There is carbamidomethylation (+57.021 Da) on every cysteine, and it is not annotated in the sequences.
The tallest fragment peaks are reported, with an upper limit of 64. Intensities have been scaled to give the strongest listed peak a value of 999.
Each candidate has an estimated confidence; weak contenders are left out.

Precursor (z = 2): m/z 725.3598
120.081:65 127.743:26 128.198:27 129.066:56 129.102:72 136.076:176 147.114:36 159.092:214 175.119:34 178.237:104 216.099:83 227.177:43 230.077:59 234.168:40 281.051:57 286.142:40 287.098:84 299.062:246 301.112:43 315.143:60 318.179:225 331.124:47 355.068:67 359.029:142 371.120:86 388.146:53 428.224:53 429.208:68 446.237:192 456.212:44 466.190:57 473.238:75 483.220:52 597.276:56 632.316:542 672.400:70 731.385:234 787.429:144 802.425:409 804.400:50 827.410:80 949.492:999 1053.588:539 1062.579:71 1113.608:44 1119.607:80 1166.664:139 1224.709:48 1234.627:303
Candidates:
- TNDGLFAVWQGNK | firm
Modified residues: none | Chemical formula: C65H96N18O20 | Share of listed intensity explained: 62% | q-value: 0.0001 | Source protein: Tyrosine--tRNA ligase (LOC113503429, A0A7E5WK95) | Protein's organism: Trichoplusia ni
Peaks accounted for:
120.081 65 Imm-F
127.743 26 none
128.198 27 none
129.066 56 none
129.102 72 y(1)-H2O
136.076 176 none
147.114 36 y(1)
159.092 214 Imm-W
175.119 34 none
178.237 104 none
216.099 83 b(2)
227.177 43 none
230.077 59 internal ND
234.168 40 none
281.051 57 none
286.142 40 internal DGL
287.098 84 internal NDG
299.062 246 none
301.112 43 none
315.143 60 none
318.179 225 y(3)
331.124 47 b(3)
355.068 67 none
359.029 142 none
371.120 86 b(4)-NH3
388.146 53 b(4)
428.224 53 y(4)-H2O
429.208 68 y(4)-NH3
446.237 192 y(4)
456.212 44 none
466.190 57 none
473.238 75 none
483.220 52 b(5)-H2O
597.276 56 none
632.316 542 y(5)
672.400 70 none
731.385 234 y(6)
787.429 144 none
802.425 409 y(7)
804.400 50 none
827.410 80 none
949.492 999 y(8)
1053.588 539 none
1062.579 71 y(9)
1113.608 44 none
1119.607 80 y(10)
1166.664 139 none
1224.709 48 none
1234.627 303 y(11)

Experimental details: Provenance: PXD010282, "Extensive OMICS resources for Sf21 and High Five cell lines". The study covers Spodoptera frugiperda and Trichoplusia ni. Enzyme: trypsin. The peak lists were processed by MaxQuant, which moves fragments of known charge to their 1+ m/z.